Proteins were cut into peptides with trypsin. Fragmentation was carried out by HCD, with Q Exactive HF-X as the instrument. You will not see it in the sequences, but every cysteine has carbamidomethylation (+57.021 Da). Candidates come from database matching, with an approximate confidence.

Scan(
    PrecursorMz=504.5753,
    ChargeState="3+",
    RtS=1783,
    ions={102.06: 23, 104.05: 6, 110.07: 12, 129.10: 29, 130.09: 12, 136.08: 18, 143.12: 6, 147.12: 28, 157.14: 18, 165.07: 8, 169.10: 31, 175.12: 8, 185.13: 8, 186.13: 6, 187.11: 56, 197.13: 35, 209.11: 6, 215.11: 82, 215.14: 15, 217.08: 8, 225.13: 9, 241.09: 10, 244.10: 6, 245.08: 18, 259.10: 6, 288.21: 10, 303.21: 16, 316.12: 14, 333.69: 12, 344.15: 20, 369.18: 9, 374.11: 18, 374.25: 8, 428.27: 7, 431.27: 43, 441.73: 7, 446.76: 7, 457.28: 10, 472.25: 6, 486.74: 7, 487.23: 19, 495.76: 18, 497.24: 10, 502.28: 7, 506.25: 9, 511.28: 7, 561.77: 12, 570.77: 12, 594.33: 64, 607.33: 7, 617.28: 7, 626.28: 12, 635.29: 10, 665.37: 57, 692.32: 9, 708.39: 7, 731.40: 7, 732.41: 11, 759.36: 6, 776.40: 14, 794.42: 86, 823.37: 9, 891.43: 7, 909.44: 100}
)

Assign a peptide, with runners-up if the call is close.
ELEEETDYRAEK
Probability: 99%

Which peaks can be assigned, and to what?
- a_1, 102.06
- y_1-H2O, 129.10
- y_1-NH3, 130.09
- imm Y, 136.08
- y_1, 147.12
- a_2, 215.14
- b_2-H2O, 225.13
- y_5++, 333.69
- y_7++, 441.73
- y_8-H2O++, 497.24
- y_8++, 506.25
- y_9-H2O++, 561.77
- y_9++, 570.77
- y_10-H2O++, 626.28
- y_10++, 635.29

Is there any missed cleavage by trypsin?
The count is 1, after R9.

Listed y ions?
y1, y5, y7, y8, y9 and y10.

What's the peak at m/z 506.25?
What appears at m/z 506.25 is y_8++, namely the last 8 residues (ETDYRAEK), charge 2+.

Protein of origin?
GDP-mannose hydrolase (Moonlighting ADP-ribose pyrophosphatase) (nudF, A0A2X0QYM6, Brochothrix thermosphacta), residues 93 to 104; the same sequence is also encoded elsewhere (other genes: 1).